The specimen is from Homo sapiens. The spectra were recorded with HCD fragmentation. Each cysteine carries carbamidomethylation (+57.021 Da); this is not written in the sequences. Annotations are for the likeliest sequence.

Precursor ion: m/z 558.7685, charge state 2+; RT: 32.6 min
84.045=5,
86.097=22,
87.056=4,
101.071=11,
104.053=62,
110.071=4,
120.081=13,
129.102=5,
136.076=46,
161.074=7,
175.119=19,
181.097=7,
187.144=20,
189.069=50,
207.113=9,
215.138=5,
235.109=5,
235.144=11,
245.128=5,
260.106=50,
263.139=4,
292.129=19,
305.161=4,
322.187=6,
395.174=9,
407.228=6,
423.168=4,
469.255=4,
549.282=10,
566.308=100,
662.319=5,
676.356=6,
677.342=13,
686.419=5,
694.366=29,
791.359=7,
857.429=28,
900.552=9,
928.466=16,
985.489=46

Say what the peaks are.
175.119 -> y1 +R; 322.187 -> y2 +F; 469.255 -> y3 +F; 566.308 -> y4 +P; 694.366 -> y5 +Q; 857.429 -> y6 +Y; 928.466 -> y7 +A; 985.489 -> y8 +G; 189.069 -> b2 +MG; 260.106 -> b3 +A; 423.168 -> b4 +Y; 305.161 -> y2-NH3; 549.282 -> y4-NH3; 677.342 -> y5-NH3; 161.074 -> a2; 395.174 -> a4; 207.113 -> int AY-CO; 235.109 -> int AY; 245.128 -> int PF; 292.129 -> int YQ; 84.045 -> imm(Q-NH3); 101.071 -> imm(Q); 104.053 -> imm(M); 120.081 -> imm(F); 136.076 -> imm(Y)

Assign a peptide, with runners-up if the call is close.
MGAYQPFFR
Match probability: 99%
Other contenders: none in contention

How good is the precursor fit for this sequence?
Calculated m/z 558.7684 implies an error of +0.2 ppm.